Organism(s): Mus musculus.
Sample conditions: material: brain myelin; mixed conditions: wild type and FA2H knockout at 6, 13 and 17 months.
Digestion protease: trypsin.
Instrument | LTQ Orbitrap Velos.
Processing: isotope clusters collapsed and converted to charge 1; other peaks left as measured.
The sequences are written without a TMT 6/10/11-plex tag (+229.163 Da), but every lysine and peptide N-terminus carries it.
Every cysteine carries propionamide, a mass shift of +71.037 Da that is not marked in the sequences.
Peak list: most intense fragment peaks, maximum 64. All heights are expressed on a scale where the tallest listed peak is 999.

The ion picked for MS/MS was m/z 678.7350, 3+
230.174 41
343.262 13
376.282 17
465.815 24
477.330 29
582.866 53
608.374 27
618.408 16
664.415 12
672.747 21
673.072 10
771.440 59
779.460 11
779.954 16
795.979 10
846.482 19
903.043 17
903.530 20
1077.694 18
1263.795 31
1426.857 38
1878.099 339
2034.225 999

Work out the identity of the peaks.
376.28 -> y1, 477.33 -> y2, 608.37 -> y3, 771.44 -> y4, 846.48 -> y10++, 343.26 -> b1, 465.82 -> b4++, 1077.69 -> b5, 582.87 -> b6++, 1263.80 -> b7, 1426.86 -> b8, 779.46 -> b9++, 672.75 -> precursor-H2O+++, 673.07 -> precursor-NH3+++, 2034.23 -> precursor, 230.17 -> cleaved tag

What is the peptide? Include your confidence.
LTKEFSVYMTK (confident)

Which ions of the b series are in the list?
b1, b4, b5, b6, b7, b8 and b9.

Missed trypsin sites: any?
The missed-cleavage count is 1, with no cut after K3.

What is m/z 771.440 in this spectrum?
m/z 771.440 corresponds to y4, i.e. the last 4 residues (YMTK), charge 1+.

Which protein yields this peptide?
Aspartate aminotransferase, mitochondrial (Got2, P05202), residues 394 to 404.